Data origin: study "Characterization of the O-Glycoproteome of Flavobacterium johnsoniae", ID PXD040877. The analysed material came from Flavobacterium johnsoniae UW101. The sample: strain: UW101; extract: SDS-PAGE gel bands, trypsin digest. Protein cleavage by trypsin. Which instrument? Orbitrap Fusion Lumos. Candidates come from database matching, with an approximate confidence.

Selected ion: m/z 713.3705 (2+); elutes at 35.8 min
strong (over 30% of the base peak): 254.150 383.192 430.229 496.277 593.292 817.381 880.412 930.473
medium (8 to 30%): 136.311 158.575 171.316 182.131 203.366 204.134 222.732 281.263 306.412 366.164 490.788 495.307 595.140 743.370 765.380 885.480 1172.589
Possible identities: {"(+26.02)-INELISHYPEGK": 0.80, "another sequence or form": 0.20}
Measured neutral mass: 1424.726 Da
Peak labels:
ion	m/z
y2	204.134
y4	430.229
y5	593.292
y7	817.381
y8	930.473
y10	1172.589
b2	254.150
b3	383.192
b4	496.277
b3-NH3	366.164